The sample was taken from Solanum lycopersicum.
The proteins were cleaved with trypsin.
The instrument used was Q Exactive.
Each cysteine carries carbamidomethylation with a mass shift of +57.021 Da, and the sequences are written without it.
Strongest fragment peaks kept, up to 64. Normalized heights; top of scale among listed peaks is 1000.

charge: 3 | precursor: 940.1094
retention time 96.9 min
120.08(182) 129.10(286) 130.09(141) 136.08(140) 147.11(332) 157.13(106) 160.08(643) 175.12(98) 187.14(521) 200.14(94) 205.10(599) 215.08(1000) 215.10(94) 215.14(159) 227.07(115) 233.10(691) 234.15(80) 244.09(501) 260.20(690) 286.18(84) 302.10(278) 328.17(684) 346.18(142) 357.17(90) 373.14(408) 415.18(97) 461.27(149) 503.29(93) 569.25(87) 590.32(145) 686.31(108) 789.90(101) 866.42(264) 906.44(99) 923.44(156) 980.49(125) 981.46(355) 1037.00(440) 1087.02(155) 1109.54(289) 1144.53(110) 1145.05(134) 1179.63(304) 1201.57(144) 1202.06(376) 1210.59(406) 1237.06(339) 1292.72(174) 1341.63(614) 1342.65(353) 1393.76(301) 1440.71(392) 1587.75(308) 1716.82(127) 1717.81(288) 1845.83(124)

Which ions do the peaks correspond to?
{"y1": 147.11, "y2": 260.20, "y5": 503.29, "y6": 590.32, "y8": 866.42, "y9": 981.46, "y10": 1109.54, "y11": 1210.59, "y12": 1341.63, "y13": 1440.71, "y14": 1587.75, "y15": 1716.82, "y16": 1845.83, "y16²⁺": 923.44, "y18²⁺": 1037.00, "y21²⁺": 1201.57, "y22²⁺": 1237.06, "b2": 233.10, "b3": 346.18, "y1-H2O": 129.10, "y1-NH3": 130.09, "b2-H2O": 215.08, "b3-H2O": 328.17, "a2": 205.10, "int(TL-CO)": 187.14, "int(DV)": 215.10, "int(TL)": 215.14, "int(GAD)": 244.09, "int(TLA)": 286.18, "int(ADD)": 302.10, "int(NLE)": 357.17, "int(LADD)": 415.18, "F immonium": 120.08, "y21²⁺ 13C": 1202.06}

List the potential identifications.
MTLADDVNLEEFVMTKDEFSGADIK
Reliability: confident

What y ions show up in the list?
y1, y2, y5, y6, y8, y9, y10, y11, y12, y13, y14, y15, y16, y18, y21 and y22.

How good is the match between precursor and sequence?
Calculated m/z 940.1102 implies an error of -0.9 ppm.

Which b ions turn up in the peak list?
b2 and b3.